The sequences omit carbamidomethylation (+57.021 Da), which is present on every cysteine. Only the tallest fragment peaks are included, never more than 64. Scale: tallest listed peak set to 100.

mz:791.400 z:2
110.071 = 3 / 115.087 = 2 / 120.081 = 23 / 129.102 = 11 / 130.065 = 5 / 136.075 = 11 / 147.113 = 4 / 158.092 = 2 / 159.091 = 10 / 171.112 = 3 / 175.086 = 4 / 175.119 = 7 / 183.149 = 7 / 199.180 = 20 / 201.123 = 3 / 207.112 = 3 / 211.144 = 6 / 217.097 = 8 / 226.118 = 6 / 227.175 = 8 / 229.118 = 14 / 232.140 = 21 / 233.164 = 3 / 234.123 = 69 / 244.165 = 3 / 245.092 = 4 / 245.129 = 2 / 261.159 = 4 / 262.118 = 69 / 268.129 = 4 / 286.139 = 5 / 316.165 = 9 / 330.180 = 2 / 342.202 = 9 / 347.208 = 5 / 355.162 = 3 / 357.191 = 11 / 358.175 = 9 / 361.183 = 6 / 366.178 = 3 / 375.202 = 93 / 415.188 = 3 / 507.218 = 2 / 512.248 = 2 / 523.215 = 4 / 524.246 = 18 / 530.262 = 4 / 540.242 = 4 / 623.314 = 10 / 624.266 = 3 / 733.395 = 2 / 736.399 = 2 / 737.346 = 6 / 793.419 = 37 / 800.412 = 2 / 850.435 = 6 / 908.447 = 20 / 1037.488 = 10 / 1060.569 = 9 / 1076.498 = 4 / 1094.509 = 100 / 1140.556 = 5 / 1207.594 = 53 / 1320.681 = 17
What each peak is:
175.12: y1 +R
232.14: y2 +G
361.18: y3 +E
524.25: y4 +Y
623.31: y5 +V
736.40: y6 +L
793.42: y7 +G
908.45: y8 +D
1037.49: y9 +E
1094.51: y10 +G
1207.59: y11 +I
1320.68: y12 +L
262.12: b2 +NF
375.20: b3 +L
158.09: y1-NH3
507.22: y4-NH3
1076.50: y10-H2O
245.09: b2-NH3
357.19: b3-H2O
358.18: b3-NH3
234.12: a2
347.21: a3
171.11: int. IG
199.18: int. LI-CO
227.18: int. LI
233.16: int. FL-CO
261.16: int. FL
286.14: int. DGL
120.08: Imm-F
136.08: Imm-Y
Interpretation: NFLIGEDGLVYEGR (confidence 99%)
Molecular formula: C71H108N18O23
Calculated monoisotopic mass: 1580.7835 Da
Intensity explained: 79%
Bond coverage: 12 of 13
Precursor neutral mass: 1580.785 Da
Residues the ladder does not order: N1-F2

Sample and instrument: Sample source (organism): Homo sapiens. The sample: material: urine; clinical group: healthy; extract: protein fraction (ultrafiltration retentate, digested); fraction: fraction 3-5; method: LC-MS/MS, Q Exactive. MS2 fragmentation method: HCD.